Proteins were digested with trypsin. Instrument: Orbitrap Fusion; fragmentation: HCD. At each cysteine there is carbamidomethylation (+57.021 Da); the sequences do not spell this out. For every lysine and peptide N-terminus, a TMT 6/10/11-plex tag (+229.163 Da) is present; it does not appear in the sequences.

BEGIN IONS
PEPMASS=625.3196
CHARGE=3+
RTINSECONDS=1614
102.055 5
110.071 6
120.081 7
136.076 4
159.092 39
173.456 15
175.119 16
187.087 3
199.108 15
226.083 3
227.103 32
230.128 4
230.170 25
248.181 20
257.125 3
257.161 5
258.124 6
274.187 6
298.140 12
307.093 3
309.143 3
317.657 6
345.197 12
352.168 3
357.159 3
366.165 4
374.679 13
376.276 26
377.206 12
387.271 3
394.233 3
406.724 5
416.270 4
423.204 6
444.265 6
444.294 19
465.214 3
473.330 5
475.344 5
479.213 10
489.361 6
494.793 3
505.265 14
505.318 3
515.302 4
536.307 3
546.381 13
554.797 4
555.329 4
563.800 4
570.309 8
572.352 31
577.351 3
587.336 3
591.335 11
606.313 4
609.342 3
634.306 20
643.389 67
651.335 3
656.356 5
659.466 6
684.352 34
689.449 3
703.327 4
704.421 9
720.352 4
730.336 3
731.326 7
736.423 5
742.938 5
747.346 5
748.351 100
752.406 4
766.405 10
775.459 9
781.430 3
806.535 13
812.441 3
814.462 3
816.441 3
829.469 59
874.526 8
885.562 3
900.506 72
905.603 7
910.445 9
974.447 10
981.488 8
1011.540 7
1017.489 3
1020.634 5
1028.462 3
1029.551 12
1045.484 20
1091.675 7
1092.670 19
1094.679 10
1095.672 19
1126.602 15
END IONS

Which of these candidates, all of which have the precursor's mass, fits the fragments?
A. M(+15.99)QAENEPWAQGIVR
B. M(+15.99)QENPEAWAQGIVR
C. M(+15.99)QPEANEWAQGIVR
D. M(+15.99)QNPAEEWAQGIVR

M(+15.99)QENPEAWAQGIVR (B).

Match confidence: high
Identified fragments: 102.055 [imm. E], 159.092 [imm. W], 175.119 [y1], 199.108 [PE-CO internal], 227.103 [PE internal], 230.128 [AW-CO internal], 230.170 [whole tag], 257.125 [AQG internal], 257.161 [y2-NH3], 258.124 [AW internal], 274.187 [y2], 298.140 [PEA internal], 377.206 [b1], 387.271 [y3], 406.724 [y7-NH3^2], 444.294 [y4], 505.265 [b2], 554.797 [y10-H2O^2], 555.329 [y5-NH3], 563.800 [y10^2], 570.309 [b3-CH4SO], 572.352 [y5], 606.313 [a3], 634.306 [b3], 643.389 [y6], 684.352 [b4-CH4SO], 720.352 [a4], 730.336 [b4-H2O], 731.326 [b4-NH3], 748.351 [b4], 812.441 [y7-NH3], 829.469 [y7], 900.506 [y8], 910.445 [b6-CH4SO], 974.447 [b6], 981.488 [b7-CH4SO], 1011.540 [y9-H2O], 1017.489 [a7], 1028.462 [b7-NH3], 1029.551 [y9], 1045.484 [b7], 1126.602 [y10]